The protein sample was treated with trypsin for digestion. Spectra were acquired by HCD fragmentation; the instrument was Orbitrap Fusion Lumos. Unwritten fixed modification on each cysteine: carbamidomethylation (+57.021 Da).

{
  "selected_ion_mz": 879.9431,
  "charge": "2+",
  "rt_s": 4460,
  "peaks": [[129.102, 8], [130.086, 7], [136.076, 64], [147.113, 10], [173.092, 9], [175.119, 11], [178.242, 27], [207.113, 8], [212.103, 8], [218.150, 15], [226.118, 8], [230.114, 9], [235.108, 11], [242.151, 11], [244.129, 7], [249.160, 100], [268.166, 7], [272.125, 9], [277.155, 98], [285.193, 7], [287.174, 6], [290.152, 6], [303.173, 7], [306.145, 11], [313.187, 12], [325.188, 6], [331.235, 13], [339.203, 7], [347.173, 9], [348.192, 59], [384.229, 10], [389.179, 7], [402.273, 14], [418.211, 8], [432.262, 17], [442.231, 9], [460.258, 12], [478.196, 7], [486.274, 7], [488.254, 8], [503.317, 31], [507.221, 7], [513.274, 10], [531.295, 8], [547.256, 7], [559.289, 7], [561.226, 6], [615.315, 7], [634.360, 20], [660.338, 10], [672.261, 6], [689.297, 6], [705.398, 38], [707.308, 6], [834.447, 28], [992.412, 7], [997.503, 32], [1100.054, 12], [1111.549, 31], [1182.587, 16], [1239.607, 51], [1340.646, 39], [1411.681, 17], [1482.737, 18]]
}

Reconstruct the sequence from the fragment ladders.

The precursor is at m/z 879.9431, its charge is 2+, and its neutral mass is 1757.872 Da.

y series, C-terminal end first, starting from the mass of water plus a proton (19.018):
y1 147.113: +128.095 = K
y2 218.150: +71.037 = A
y3 331.235: +113.085 = L/I
y4 402.273: +71.038 = A
y5 503.317: +101.044 = T
y6 634.360: +131.043 = M
y7 705.398: +71.038 = A
y8 834.447: +129.049 = E
y9 997.503: +163.056 = Y
y10 1111.549: +114.046 = N
y11 1182.587: +71.038 = A
y12 1239.607: +57.020 = G
y13 1340.646: +101.039 = T
y14 1411.681: +71.035 = A
y15 1482.737: +71.056 = A
What is left from the last y ion to MH+: 276.14 = maybe L/I + Y; order not shown

b series, read from the N-terminus, beginning at a proton (1.007):
b2 277.155: +276.148 = maybe L/I + Y; order not shown
b3 348.192: +71.037 = A

The steps fix <276.148>AATGANYEAMTALAK, where a mass stands for residues that they leave open. I and L are not distinguished.

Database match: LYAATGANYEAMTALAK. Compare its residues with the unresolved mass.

LY accounts for the 276.148 gap (calc. 276.147).
The peptide's calculated mass is 1757.866 Da.

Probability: 99%
Interpreted peaks: 129.102 = y1-H2O, 130.086 = y1-NH3, 136.076 = immonium Y, 147.113 = y1, 173.092 = internal-AT, 207.113 = internal-YA-CO, 212.103 = internal-ATG-H2O, 218.150 = y2, 226.118 = internal-AAT-H2O, 230.114 = internal-ATG, 235.108 = internal-YA, 244.129 = internal-AAT, 249.160 = a2, 277.155 = b2, 306.145 = internal-YAA, 331.235 = y3, 348.192 = b3, 402.273 = y4, 478.196 = internal-ANYE, 503.317 = y5, 559.289 = b6-H2O, 634.360 = y6, 705.398 = y7, 834.447 = y8, 997.503 = y9, 1111.549 = y10, 1182.587 = y11, 1239.607 = y12, 1340.646 = y13, 1411.681 = y14, 1482.737 = y15